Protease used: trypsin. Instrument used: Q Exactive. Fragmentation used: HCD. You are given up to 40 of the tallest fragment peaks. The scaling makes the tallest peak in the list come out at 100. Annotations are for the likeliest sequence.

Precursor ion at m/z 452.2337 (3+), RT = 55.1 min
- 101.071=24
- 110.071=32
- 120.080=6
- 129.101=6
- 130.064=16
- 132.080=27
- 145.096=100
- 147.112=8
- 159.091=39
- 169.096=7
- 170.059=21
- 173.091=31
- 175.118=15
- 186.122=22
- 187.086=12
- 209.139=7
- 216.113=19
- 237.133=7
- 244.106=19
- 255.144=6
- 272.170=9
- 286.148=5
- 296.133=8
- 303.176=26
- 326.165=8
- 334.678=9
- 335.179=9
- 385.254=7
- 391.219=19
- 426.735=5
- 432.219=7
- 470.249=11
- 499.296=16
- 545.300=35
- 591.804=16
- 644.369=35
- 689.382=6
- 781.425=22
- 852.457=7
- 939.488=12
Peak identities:
| m/z | ion |
|---|---|
| 175.118 | y1 |
| 303.176 | y2 |
| 432.219 | y3 |
| 545.300 | y4 |
| 644.369 | y5 |
| 781.425 | y6 |
| 391.219 | y6 2+ |
| 852.457 | y7 |
| 426.735 | y7 2+ |
| 939.488 | y8 |
| 470.249 | y8 2+ |
| 591.804 | y10 2+ |
| 173.091 | b2 |
| 286.148 | y2-NH3 |
| 145.096 | a2 |
| 209.139 | int. HV-CO |
| 216.113 | int. GW-CO |
| 237.133 | int. HV |
| 244.106 | int. GW |
| 296.133 | int. SAH |
| 101.071 | imm. Q |
| 110.071 | imm. H |
| 159.091 | imm. W |
Candidate: TAGWSAHVLEQR
Estimated confidence: 0.85
Close rivals: TAGWSAHVIEQR (confidence 0.15)
Mods: none; Chemical formula: C59H91N19O18; Calculated monoisotopic mass: 1353.6789 Da; Mass error: +0.2 ppm; Matched intensity: 72%; Cleavages seen: 9 of 11; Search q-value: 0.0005; Observed mass: 1353.679 Da